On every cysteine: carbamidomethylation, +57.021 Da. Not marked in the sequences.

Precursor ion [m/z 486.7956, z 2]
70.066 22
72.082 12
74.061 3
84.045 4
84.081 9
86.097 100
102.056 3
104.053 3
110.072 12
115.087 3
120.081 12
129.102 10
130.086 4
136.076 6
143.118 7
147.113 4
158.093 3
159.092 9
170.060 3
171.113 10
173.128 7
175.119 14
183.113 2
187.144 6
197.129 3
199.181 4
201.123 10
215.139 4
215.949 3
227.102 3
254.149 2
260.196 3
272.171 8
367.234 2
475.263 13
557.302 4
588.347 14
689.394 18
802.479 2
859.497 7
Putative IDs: {"LGLTLSNVR": 0.99}
Formula: C42H77N13O13; Theoretical neutral mass: 971.5764 Da; Precursor error: +0.3 ppm; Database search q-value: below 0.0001; Species: Echinococcus multilocularis; Precursor neutral mass: 971.577 Da
Fragment ions: {"y(1)": 175.119, "y(4)": 475.263, "y(5)": 588.347, "y(6)": 689.394, "y(7)": 802.479, "y(8)": 859.497, "b(2)": 171.113, "y(1)-NH3": 158.093, "b(4)-H2O": 367.234, "a(2)": 143.118, "internal-LS-CO": 173.128, "internal-LS-H2O": 183.113, "internal-LT-CO": 187.144, "internal-LT-H2O": 197.129, "internal-LS": 201.123, "internal-LT": 215.139, "V immonium": 72.082, "T immonium": 74.061, "L/I immonium": 86.097}

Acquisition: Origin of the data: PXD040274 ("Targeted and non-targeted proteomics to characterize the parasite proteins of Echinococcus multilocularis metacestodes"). The biological material was derived from Echinococcus multilocularis. Experimental condition: material: metacestode vesicle tissue; method: nanoLC C18, Q Exactive, data-dependent label-free. Enzyme: trypsin. The peptide ions were fragmented by HCD.